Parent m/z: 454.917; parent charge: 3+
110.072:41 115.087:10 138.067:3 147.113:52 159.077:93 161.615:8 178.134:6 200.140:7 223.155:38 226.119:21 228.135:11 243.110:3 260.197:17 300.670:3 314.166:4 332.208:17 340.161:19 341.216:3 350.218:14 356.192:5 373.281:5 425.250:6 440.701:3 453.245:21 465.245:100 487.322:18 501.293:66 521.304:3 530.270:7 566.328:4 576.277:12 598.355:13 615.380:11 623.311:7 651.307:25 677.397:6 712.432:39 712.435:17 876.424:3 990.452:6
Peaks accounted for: 110.072 Imm-H | 147.113 y1 | 200.140 int(NL-CO) | 223.155 a2 | 226.119 int(PQ) | 228.135 int(NL) | 243.110 int(QN) | 260.197 y2 | 332.208 b3-H2O | 340.161 int(PQN) | 341.216 int(NLI) | 350.218 b3 | 356.192 int(QNL) | 373.281 y3 | 453.245 int(PQNL) | 465.245 b4 | 487.322 y4 | 566.328 int(PQNLI) | 598.355 y5-NH3 | 615.380 y5 | 623.311 a5 | 651.307 b5 | 712.435 y6 | 876.424 b7 | 990.452 b8
Match: HLVDE[Carbamidomethyl]PQNLIK (90%)
Species: Bos taurus; Order taken from the database: H1-V3

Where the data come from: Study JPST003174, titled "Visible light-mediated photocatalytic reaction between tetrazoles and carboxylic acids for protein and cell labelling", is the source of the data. Sample details: material: bovine serum albumin protein. Digestion of the proteins employed trypsin. The experiment used HCD for fragmentation.